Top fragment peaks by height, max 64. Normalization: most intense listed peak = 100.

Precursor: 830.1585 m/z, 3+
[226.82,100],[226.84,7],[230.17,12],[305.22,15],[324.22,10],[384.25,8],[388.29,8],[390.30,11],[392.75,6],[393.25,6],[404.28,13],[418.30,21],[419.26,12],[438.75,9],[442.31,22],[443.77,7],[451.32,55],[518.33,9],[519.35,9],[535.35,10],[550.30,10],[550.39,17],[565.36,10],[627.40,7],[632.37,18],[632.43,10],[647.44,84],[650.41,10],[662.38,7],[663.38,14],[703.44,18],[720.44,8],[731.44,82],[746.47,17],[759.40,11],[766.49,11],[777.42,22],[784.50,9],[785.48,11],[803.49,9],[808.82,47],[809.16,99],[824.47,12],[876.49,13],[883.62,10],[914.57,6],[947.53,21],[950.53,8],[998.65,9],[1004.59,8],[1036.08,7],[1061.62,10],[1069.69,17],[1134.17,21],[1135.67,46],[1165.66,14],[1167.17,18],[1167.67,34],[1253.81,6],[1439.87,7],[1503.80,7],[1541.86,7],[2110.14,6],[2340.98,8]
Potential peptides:
1. [TMTpro]-ITLNM[Oxidation]GVGEAIADK[TMTpro]K[TMTpro], probability 99%
Modified residues: a TMTpro tag on the N-terminus, oxidation on M5, a TMTpro tag on K14 and a TMTpro tag on K15 | Calculated mass: 2487.4552 Da | Precursor mass error: -0.6 ppm | Backbone bonds with an ion: 11 of 14 | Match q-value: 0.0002 | Precursor neutral mass: 2487.454 Da | Order not fixed by the main ion series: M5-G6, G8-E9, A10-I11
Marked peaks:
- 809.16: prec-CH4SO 3+ 13C
- 451.32: y_1
- 808.82: prec-CH4SO 3+
- 442.31: y_2 2+
- 418.30: b_1
- 1069.69: y_4
- 746.47: b_4
- 305.22: cleaved tag
- 876.49: b_5-NH3
- 824.47: prec-NH3 3+
- 390.30: a_1
- 883.62: y_2
- 535.35: y_4 2+
- 632.43: b_3
- 998.65: y_3
- 519.35: b_2
- 720.44: y_8 2+
- 950.53: b_6
- 1439.87: y_8
- 1036.08: y_14 2+
- 627.40: y_6 2+
- 1541.86: b_13-CH4SO
- 1253.81: y_6

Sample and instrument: Proteins were subjected to digestion with trypsin. The spectra were recorded on Orbitrap Fusion Lumos.